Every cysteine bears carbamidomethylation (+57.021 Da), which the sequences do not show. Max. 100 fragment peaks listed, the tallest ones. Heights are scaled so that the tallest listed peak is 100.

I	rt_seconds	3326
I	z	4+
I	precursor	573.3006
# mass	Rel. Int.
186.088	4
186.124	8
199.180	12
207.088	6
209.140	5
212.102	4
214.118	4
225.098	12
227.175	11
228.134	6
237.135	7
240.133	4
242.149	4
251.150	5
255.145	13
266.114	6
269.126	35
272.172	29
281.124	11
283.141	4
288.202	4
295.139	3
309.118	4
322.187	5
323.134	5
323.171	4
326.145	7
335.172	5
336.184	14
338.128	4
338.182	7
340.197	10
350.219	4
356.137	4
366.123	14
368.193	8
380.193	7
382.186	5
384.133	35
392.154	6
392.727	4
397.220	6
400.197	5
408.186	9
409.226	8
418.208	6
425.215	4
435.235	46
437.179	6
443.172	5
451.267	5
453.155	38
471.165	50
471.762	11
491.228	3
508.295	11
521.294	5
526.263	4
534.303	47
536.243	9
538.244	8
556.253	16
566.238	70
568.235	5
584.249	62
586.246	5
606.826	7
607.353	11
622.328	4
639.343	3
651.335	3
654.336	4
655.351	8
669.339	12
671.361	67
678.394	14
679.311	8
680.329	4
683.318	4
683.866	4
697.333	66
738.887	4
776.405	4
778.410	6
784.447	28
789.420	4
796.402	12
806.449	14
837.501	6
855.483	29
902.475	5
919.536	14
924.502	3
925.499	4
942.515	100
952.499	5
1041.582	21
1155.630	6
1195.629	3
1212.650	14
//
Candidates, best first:
1) DMHSLIVQGPGNVSALHVYPR (confidence 99%)
PTMs: none | Molecular formula: C101H160N30O29S | Calculated mass: 2289.1688 Da | Mass error: +2.0 ppm | Intensity explained: 79% | Bonds covered: 17 of 20 | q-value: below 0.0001 | Stretches of unproven order: D1-H3, P20-R21
Assigned peaks: 942.515: y8; 566.238: b5-H2O; 671.361: y5; 697.333: b6; 584.249: b5; 471.165: b4; 534.303: y4; 435.235: y3; 453.155: b4-H2O; 384.133: b3; 269.126: internal PGN; 855.483: y7; 272.172: y2; 784.447: y6; 1041.582: y9; 556.253: a5; 1212.650: y11; 336.184: y5^2; 366.123: b3-H2O; 255.145: y2-NH3; 796.402: b7; 199.180: internal LI-CO; 669.339: a6; 225.098: internal HS; 471.762: y8^2; 227.175: internal LI; 655.351: y12^2; 368.193: internal PGNV; 186.124: internal NV-CO; 338.182: internal HSL; 606.826: y11^2; 326.145: internal GPGN; 237.135: internal HV; 228.134: internal VQ; 418.208: y3-NH3; 1155.630: y10; 207.088: internal HS-H2O; 443.172: a4; 322.187: internal ALH; 451.267: internal HSLI; 251.150: internal LH; 400.197: internal HVY; 209.140: internal HV-CO; 521.294: y9^2; 683.866: y13^2; 356.137: a3; 212.102: internal GPG; 738.887: y14-H2O^2; 214.118: internal NV; 350.219: internal LHV; 526.263: internal PGNVSA; 283.141: internal QGP; 392.727: y6^2; 186.088: internal QG; 654.336: y5-NH3; 1195.629: y11-NH3; 924.502: y8-H2O

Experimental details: Sample source (organism): Leishmania mexicana MHOM/GT/2001/U1103. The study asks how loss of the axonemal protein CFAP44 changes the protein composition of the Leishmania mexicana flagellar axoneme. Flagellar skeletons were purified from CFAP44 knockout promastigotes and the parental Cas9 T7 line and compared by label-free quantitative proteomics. The sample: strain: MHOM/GT/2001/U1103 Cas9 T7; material: flagellar skeletons (axonemes) of promastigotes; genotype: parental (Cas9 T7); extract: detergent- and salt-insoluble flagellar skeleton fraction. Proteins were cut into peptides with trypsin. Instrument: Q Exactive, HCD.